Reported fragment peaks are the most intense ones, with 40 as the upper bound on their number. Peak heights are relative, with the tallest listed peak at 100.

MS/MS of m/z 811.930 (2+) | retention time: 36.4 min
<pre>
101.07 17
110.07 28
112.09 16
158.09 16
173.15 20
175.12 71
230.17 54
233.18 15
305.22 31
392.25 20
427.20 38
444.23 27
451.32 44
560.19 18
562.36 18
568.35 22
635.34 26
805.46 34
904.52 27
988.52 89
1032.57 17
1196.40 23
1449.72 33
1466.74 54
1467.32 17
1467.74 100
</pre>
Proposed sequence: [+304.2071]-SQDLGVQFPGDR [firm]
Elemental formula: C64[13C]7H112N18[15N]2O23
Monoisotopic mass: 1621.8385 Da
Explained intensity: 45%
Source protein: Protein capicua homolog (Cic, Q924A2)
Organism: Mus musculus
Measured neutral mass: 1621.845 Da
Order not shown by the fragments: Q2-D3, L4-V6, P9-D11
Explained peaks:
101.07 imm(Q)
112.09 imm(R-NH3)
158.09 y1-NH3
175.12 y1
305.22 intact tag
392.25 b1
427.20 y4-NH3
444.23 y4
635.34 b3
904.52 b6
988.52 y9
1032.57 b7

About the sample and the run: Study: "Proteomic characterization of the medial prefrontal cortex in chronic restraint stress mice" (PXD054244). The sample comes from Mus musculus. The sample: material: medial prefrontal cortex. Cleavage enzyme: trypsin. Which instrument? Orbitrap Fusion Lumos.